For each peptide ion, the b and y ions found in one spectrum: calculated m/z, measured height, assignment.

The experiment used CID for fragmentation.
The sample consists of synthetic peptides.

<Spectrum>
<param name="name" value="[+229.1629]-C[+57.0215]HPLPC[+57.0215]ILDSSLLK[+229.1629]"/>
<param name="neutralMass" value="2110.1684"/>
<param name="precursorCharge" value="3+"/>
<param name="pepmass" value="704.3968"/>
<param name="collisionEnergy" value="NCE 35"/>
<mz>369.202 376.276 489.360 497.744 527.260 554.286 602.444 610.828 668.341 687.897 689.476 711.857 737.397 744.439 755.373 776.508 792.965 811.915 868.457 891.535 1004.619 1374.786</mz>
<intensity>5 39 70 9 14 16 20 20 50 93 32 7 100 2 23 20 7 52 73 25 11 2</intensity>
<ann>"b4++" "y1" "y2" "b6++" "b2" "b7++" "y3" "b8++" "b9++" "y10++" "y4" "b10++" "b4" "y11++" "b11++" "y5" "y12++" "b12++" "b13++" "y6" "y7" "y10"</ann>
</Spectrum>

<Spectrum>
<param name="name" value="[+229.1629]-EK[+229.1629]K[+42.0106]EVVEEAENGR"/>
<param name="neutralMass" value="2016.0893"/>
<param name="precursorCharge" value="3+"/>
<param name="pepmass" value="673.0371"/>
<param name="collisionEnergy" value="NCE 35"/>
<mz>346.183 358.739 359.213 443.792 475.226 508.313 546.263 557.847 607.381 651.320 675.306 716.471 736.424 771.943 804.348 829.949 836.464 886.576 893.485 903.417 921.996 1002.485 1015.619 1114.687 1131.528 1213.756 1301.633</mz>
<intensity>19 4 8 14 4 100 27 73 59 7 2 4 60 38 24 22 45 6 9 24 19 16 3 5 4 2 2</intensity>
<ann>"y3" "b2++" "b1" "b3++" "y4" "b4++" "y5" "b5++" "b6++" "y11++" "y6" "b2" "b8++" "b9++" "y7" "y12++" "b10++" "b3" "b11++" "y8" "b12++" "y9" "b4" "b5" "y10" "b6" "y11"</ann>
</Spectrum>

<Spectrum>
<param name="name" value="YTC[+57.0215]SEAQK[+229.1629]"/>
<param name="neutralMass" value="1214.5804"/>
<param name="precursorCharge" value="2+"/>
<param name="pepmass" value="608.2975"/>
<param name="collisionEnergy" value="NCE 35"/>
<mz>265.118 376.276 396.227 425.149 476.242 504.334 512.181 526.766 575.371 641.224 704.414 712.261 791.446 840.319 951.477 1052.524</mz>
<intensity>4 81 1 5 98 67 18 17 100 19 23 27 25 31 17 4</intensity>
<ann>"b2" "y1" "y5++" "b3" "y6++" "y2" "b4" "y7++" "y3" "b5" "y4" "b6" "y5" "b7" "y6" "y7"</ann>
</Spectrum>

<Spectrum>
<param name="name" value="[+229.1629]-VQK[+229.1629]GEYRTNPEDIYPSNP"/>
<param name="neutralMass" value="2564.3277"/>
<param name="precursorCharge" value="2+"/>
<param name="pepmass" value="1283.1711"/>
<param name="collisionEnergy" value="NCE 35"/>
<mz>414.198 457.297 577.262 767.941 814.555 816.467 871.577 876.397 880.988 938.502 995.044 1000.619 1031.468 1055.026 1076.576 1119.055 1125.102 1145.511 1163.682 1168.618 1225.639 1246.559 1319.784 1420.831 1534.874 1565.723 1751.787 1760.970 1875.996 1989.081</mz>
<intensity>3 1 3 3 7 3 2 4 15 86 16 16 2 4 53 3 5 1 3 11 100 1 2 2 10 6 2 2 13 4</intensity>
<ann>"y4" "b2" "y5" "b9++" "b3" "b10++" "b4" "y15++" "b11++" "b12++" "b13++" "b5" "y9" "y16++" "b14++" "y17++" "b15++" "y10" "b6" "b16++" "b17++" "y11" "b7" "b8" "b9" "y13" "y15" "b11" "b12" "b13"</ann>
</Spectrum>

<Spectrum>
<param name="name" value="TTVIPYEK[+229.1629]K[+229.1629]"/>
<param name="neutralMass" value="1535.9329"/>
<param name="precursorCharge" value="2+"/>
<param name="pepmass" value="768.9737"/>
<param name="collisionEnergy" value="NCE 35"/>
<mz>302.171 376.276 415.255 513.323 561.850 618.392 667.926 675.371 718.450 733.534 862.576 1025.640 1122.692 1161.672 1235.776</mz>
<intensity>4 8 2 2 95 38 15 1 4 9 4 5 100 6 3</intensity>
<ann>"b3" "y1" "b4" "y4++" "y5++" "y6++" "y7++" "b6" "y8++" "y2" "y3" "y4" "y5" "b8" "y6"</ann>
</Spectrum>

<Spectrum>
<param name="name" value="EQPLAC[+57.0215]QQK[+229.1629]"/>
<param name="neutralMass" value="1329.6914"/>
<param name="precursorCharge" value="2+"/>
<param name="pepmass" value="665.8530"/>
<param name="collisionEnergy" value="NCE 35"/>
<mz>258.108 376.276 432.234 468.245 504.334 537.302 539.282 601.332 632.393 699.313 792.424 827.372 863.461 955.430 976.545 1073.598</mz>
<intensity>2 16 2 1 13 100 6 10 22 5 21 3 17 3 1 10</intensity>
<ann>"b2" "y1" "y5++" "b4" "y2" "y7++" "b5" "y8++" "y3" "b6" "y4" "b7" "y5" "b8" "y6" "y7"</ann>
</Spectrum>

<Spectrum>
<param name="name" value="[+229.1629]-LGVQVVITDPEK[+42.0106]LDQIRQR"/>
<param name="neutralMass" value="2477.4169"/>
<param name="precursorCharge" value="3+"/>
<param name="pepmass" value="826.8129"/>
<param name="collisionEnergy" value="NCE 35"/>
<mz>343.254 350.714 400.276 499.344 549.823 627.403 662.870 700.421 726.471 775.953 815.448 876.984 926.518 938.624 990.547 1039.671 1068.592 1088.631 1152.660 1154.698 1324.733 1779.010</mz>
<intensity>2 9 2 2 6 4 100 5 7 1 1 1 1 4 1 2 4 2 3 29 2 2</intensity>
<ann>"b1" "y5++" "b2" "b3" "y8++" "b4" "y10++" "y5" "b5" "b12++" "y6" "y14++" "y15++" "b7" "y16++" "b8" "y18++" "b17++" "b18++" "b9" "y10" "b14"</ann>
</Spectrum>

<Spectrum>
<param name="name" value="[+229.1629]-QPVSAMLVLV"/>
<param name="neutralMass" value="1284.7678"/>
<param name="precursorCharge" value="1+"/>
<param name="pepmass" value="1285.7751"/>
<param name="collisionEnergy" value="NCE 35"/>
<mz>554.350 641.382 712.419 843.460 928.554 956.544 1055.612 1168.696</mz>
<intensity>4 4 9 20 5 46 100 67</intensity>
<ann>"b3" "b4" "b5" "b6" "y9" "b7" "b8" "b9"</ann>
</Spectrum>

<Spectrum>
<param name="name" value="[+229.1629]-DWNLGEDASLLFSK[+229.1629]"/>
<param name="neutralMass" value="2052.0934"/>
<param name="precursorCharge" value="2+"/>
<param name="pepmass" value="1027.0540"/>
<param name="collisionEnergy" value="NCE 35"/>
<mz>345.197 376.276 463.308 531.276 610.376 645.319 723.460 758.403 815.425 836.544 923.576 944.468 994.613 1059.495 1109.640 1130.532 1217.564 1238.683 1295.704 1330.648 1408.788 1443.732 1522.831 1590.800 1677.832 1708.911</mz>
<intensity>14 8 20 10 30 38 25 29 13 14 21 24 100 87 26 15 15 9 51 16 19 26 13 15 5 18</intensity>
<ann>"b1" "y1" "y2" "b2" "y3" "b3" "y4" "b4" "b5" "y5" "y6" "b6" "y7" "b7" "y8" "b8" "b9" "y9" "y10" "b10" "y11" "b11" "y12" "b12" "b13" "y13"</ann>
</Spectrum>

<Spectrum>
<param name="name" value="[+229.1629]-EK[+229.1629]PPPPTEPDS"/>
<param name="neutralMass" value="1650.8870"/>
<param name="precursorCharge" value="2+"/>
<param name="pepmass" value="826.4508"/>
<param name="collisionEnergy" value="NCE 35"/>
<mz>318.130 359.213 504.318 552.845 603.368 645.273 667.890 716.471 742.325 773.930 813.523 839.378 910.576 936.431 1007.629 1205.729 1293.689 1334.772</mz>
<intensity>8 3 5 2 11 4 100 45 11 62 5 4 2 27 1 4 2 23</intensity>
<ann>"y3" "b1" "b5++" "b6++" "b7++" "y6" "b8++" "b2" "y7" "b10++" "b3" "y8" "b4" "y9" "b5" "b7" "y10" "b8"</ann>
</Spectrum>